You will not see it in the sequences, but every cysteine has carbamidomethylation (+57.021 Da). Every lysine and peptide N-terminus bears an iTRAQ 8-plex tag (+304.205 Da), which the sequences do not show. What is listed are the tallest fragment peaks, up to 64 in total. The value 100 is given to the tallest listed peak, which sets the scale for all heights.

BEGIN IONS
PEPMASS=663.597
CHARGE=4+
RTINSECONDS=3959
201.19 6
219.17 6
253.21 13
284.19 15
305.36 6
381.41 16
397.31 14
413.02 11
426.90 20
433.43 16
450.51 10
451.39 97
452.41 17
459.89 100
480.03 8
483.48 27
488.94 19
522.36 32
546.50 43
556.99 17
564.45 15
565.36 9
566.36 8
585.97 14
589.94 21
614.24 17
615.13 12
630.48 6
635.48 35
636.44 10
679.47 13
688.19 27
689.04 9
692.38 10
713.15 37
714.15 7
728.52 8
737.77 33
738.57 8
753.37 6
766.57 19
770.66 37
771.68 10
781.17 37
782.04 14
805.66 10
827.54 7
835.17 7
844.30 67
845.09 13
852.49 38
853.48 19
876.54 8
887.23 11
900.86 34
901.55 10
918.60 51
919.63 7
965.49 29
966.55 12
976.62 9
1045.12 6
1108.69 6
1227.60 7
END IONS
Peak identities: 451.39 -> y1 +K; 564.45 -> y2 +L; 679.47 -> y3 +D; 766.57 -> y4 +S; 976.62 -> y6 +PL; 488.94 -> y6^2; 589.94 -> y8^2 +SD; 713.15 -> y10^2 +FV; 770.66 -> y11^2 +D; 844.30 -> y12^2 +F; 900.86 -> y13^2 +L; 433.43 -> b1 +Q; 753.37 -> b3 +CC; 852.49 -> b4 +V; 965.49 -> b5 +L; 483.48 -> b5^2; 1227.60 -> b7 +FD; 688.19 -> b8^2 +F; 737.77 -> b9^2 +V; 781.17 -> b10^2 +S; 887.23 -> b12^2 +DP; 630.48 -> y9-H2O^2; 835.17 -> y12-H2O^2; 728.52 -> b9-H2O^2; 546.50 -> y2-H2O or y7^2; 452.41 -> y1 13C; 853.48 -> b4 13C; 966.55 -> b5 13C
Best match: QCCVLFDFVSDPLSDLK
Confidence: 99%
Alternatives: none close
Mods: only the fixed ones
Calculated mass: 2650.3596 Da
Explained intensity: 56%
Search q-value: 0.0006

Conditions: Species of origin: Rattus rattus. Recorded for this sample: material: INS-1E insulinoma cells; strain: INS-1E. Digestion protease: trypsin. Tandem mass spectra were obtained on LTQ Orbitrap Velos by means of CID fragmentation. MS2 resolution: low (0.5 m/z tolerance).